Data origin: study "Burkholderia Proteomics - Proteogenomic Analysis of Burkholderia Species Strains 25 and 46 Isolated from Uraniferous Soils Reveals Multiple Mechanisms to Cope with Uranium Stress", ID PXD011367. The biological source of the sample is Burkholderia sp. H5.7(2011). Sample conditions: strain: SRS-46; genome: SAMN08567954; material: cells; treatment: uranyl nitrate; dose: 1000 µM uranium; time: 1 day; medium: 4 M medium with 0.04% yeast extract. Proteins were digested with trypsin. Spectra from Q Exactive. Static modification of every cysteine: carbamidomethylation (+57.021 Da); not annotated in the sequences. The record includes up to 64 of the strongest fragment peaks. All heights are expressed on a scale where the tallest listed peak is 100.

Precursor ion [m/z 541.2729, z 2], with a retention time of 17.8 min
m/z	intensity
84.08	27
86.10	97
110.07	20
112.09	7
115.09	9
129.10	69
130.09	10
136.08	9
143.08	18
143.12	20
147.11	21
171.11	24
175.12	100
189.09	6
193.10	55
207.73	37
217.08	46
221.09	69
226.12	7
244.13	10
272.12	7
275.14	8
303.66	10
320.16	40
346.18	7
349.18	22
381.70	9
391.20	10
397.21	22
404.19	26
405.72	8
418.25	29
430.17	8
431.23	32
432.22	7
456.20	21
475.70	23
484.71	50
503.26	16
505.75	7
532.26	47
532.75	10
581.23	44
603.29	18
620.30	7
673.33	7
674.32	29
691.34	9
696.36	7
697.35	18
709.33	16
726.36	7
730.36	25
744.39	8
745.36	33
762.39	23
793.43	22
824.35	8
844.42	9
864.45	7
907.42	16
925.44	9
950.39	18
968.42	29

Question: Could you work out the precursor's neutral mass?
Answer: 1080.531 Da, calculated as (m/z − 1.00728) × 2.

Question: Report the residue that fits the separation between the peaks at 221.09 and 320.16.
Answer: The gap amounts to 99.07; the matching residue is valine (V) at residue mass 99.07.

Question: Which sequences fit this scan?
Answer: GYVAASDSRR (prob. 99%)

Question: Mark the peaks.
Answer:
m/z 175.12: y1
m/z 418.25: y3
m/z 620.30: y5
m/z 691.34: y6
m/z 346.18: y6^2+
m/z 762.39: y7
m/z 381.70: y7^2+
m/z 431.23: y8^2+
m/z 221.09: b2
m/z 320.16: b3
m/z 391.20: b4
m/z 907.42: b9
m/z 603.29: y5-17
m/z 673.33: y6-18
m/z 674.32: y6-17
m/z 745.36: y7-17
m/z 844.42: y8-17
m/z 193.10: a2
m/z 532.26: precursor-18^2+
m/z 112.09: immonium R-17
m/z 136.08: immonium Y